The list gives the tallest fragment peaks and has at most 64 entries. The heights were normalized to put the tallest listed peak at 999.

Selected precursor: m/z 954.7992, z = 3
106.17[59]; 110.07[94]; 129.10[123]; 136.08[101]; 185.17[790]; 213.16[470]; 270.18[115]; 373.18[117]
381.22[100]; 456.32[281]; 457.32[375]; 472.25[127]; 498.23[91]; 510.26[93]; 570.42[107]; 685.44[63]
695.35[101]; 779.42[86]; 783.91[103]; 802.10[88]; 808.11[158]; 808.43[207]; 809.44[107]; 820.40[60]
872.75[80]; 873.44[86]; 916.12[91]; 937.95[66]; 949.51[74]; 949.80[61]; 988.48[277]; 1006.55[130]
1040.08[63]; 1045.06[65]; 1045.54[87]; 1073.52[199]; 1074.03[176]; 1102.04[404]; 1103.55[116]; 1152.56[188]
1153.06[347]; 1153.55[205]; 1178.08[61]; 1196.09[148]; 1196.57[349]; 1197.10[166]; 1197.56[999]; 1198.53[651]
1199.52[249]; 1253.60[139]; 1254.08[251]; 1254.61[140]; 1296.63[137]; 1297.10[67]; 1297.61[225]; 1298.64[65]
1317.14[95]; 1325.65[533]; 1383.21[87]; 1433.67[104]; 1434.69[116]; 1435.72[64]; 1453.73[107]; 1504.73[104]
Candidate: VLGSDSTGGITEIQAHVPMAEMQEYAK
ID confidence: fairly high
Modified residues: none
Calculated monoisotopic mass: 2861.3575 Da
Share of listed intensity explained: 52%
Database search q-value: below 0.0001
Observed mass: 2861.376 Da
Stretches of unproven order: V1-L2, G9-I10, E12-Q14, P18-Q23, Y25-K27
Assignments: 110.07: imm. H | 129.10: y1-H2O | 136.08: imm. Y | 185.17: a2 | 213.16: b2 | 270.18: b3 | 373.18: internal LGSD | 381.22: y3 | 472.25: b5 | 510.26: y4 | 783.91: b16^2 | 873.44: b18-NH3^2 | 937.95: y16^2 | 988.48: y17^2 | 1073.52: y19^2 | 1102.04: y20^2 | 1152.56: y21^2 | 1153.06: y21^2 13C | 1196.09: y22^2 | 1197.56: y10 | 1253.60: y23^2 | 1296.63: y11 | 1297.10: y24^2 | 1325.65: y25^2 | 1433.67: y12 | 1504.73: y13

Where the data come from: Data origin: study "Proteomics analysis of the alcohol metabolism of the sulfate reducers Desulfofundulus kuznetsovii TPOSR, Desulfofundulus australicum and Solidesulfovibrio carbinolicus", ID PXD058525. Enzyme: trypsin. Instrument: Orbitrap Exploris 480, HCD.